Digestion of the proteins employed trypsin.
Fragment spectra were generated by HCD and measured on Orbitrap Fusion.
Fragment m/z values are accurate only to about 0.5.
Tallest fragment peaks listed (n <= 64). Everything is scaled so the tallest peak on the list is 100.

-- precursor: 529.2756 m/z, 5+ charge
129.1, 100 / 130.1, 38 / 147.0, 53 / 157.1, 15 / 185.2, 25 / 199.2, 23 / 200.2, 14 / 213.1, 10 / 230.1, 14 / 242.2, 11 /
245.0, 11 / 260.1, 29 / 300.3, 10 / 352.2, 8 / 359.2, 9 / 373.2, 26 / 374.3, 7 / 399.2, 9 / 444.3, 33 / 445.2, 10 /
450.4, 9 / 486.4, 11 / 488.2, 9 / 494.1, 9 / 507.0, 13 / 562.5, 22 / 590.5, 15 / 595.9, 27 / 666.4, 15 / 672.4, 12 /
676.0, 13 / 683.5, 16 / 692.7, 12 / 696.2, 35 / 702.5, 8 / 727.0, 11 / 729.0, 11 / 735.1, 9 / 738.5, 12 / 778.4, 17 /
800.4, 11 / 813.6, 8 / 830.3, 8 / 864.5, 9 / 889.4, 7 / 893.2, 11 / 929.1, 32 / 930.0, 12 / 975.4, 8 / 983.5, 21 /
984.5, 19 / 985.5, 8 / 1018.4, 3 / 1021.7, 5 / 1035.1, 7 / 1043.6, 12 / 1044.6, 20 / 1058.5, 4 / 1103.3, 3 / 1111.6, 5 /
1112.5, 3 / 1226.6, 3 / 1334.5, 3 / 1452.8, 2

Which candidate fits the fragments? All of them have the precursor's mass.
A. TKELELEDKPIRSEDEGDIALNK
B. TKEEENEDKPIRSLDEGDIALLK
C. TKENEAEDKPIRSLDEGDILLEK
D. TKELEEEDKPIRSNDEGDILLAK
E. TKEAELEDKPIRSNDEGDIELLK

B, TKEEENEDKPIRSLDEGDIALLK. How many b and y ions does each candidate match? 14 for A, 21 for B, 4 for C, 15 for D and 12 for E.

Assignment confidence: 99%
Labelled peaks: 129.1 is y(1)-H2O, 147.0 is y(1), 213.1 is b(2)-NH3, 230.1 is b(2), 242.2 is y(2)-H2O, 245.0 is b(4)++, 260.1 is y(2), 359.2 is b(3), 373.2 is y(3), 374.3 is y(3) 13C, 444.3 is y(4), 445.2 is y(4) 13C, 488.2 is b(4), 672.4 is y(6), 676.0 is y(18)+++, 696.2 is b(18)+++, 893.2 is b(15)++, 975.4 is b(8), 1043.6 is b(18)++